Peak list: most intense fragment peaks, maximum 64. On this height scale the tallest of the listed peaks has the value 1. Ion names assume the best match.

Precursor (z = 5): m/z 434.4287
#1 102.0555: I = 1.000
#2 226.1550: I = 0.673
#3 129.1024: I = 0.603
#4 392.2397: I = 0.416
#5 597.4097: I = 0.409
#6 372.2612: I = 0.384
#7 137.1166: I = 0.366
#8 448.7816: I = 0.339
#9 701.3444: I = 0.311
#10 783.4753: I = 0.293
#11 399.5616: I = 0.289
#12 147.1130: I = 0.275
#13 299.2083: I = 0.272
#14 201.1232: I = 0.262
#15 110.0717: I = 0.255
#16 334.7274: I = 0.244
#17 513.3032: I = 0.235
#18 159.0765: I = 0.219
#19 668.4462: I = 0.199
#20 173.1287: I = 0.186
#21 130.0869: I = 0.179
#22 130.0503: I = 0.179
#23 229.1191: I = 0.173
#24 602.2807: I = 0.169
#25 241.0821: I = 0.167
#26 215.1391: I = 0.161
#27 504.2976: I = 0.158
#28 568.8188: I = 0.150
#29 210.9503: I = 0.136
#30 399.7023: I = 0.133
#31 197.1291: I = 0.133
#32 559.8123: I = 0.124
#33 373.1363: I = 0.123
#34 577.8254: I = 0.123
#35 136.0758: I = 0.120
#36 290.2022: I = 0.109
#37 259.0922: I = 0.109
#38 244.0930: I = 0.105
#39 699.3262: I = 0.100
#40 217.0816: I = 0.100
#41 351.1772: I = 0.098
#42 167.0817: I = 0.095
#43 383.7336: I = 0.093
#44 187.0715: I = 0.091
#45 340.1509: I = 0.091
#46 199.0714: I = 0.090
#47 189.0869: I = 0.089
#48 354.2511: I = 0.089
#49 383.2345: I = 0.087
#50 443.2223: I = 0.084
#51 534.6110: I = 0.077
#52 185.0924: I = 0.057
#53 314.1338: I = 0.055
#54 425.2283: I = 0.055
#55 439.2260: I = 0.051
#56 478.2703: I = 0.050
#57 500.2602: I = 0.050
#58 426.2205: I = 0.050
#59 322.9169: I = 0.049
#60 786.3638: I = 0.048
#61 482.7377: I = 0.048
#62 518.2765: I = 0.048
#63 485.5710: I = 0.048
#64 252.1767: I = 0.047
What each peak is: 102.0555: imm(E); 129.1024: y1-H2O; 130.0869: y1-NH3; 147.1130: y1; 159.0765: internal DA-CO; 167.0817: internal PS-H2O; 173.1287: a2; 185.0924: internal PS; 187.0715: internal DA; 189.0869: internal SE-CO; 199.0714: internal SE-H2O; 201.1232: b2; 217.0816: internal SE; 226.1550: internal PK; 229.1191: internal ID; 241.0821: internal EE-H2O; 244.0930: internal NE; 259.0922: internal EE; 299.2083: y5^2; 314.1338: internal EPS; 334.7274: y6^2; 351.1772: b6^2; 354.2511: y3-H2O; 372.2612: y3; 373.1363: internal NEE; 383.2345: y7-H2O^2; 392.2397: y7^2; 399.7023: b7^2; 443.2223: b8^2; 448.7816: y8^2; 504.2976: y9-H2O^2; 513.3032: y9^2; 568.8188: y10-H2O^2; 577.8254: y10^2; 597.4097: y5; 668.4462: y6; 701.3444: b6; 783.4753: y7; 786.3638: b14^2
Peptide call: VTKNEEPSEEEIDAPKPKK
Probability correct: 0.99
Theoretical neutral mass: 2167.1008 Da
Precursor mass error: +2.9 ppm
Share of listed intensity explained: 75%
Cleavages seen: 12 of 18
Source protein: Nucleolar RNA helicase 2 (DDX21, Q9NR30)
Position in protein: 114-132
Residues the ladder does not order: V1-T2, K3-E6, P15-K16, P17-K18

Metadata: Organism: Homo sapiens. Conditions of this sample: extract: whole proteome; method: triplex SILAC (light/medium/heavy), basic reversed-phase fractionation, Q Exactive; silac mix: light DMSO, medium lenalidomide 1 uM, heavy lenalidomide 10 uM; fraction: 05. The digestion used trypsin. Fragment ions were generated by HCD.